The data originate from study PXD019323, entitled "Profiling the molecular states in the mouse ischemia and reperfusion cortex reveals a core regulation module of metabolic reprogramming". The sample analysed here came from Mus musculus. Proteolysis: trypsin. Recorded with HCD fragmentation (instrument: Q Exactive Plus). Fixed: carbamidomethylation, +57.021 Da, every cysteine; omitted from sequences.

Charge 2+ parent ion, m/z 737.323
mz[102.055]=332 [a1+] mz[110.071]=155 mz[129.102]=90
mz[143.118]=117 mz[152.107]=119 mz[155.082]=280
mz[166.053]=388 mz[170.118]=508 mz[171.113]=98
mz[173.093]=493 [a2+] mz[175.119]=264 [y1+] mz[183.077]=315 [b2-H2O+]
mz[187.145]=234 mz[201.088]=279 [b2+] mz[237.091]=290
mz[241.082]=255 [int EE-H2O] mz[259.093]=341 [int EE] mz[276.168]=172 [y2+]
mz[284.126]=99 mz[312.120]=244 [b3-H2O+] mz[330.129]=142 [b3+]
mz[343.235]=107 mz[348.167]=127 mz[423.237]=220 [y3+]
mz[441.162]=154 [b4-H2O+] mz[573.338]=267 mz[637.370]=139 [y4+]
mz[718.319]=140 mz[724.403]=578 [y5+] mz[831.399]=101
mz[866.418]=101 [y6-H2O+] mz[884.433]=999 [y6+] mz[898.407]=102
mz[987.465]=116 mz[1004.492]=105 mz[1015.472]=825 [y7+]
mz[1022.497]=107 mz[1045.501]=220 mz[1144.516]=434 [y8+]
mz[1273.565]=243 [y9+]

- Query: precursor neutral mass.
  1472.631 Da, found by subtracting 1.00728 from the m/z and multiplying the difference by 2.

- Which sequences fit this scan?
  EAEEMCSK(+86.04)FTR
How sure: good, 90%
Also possible: none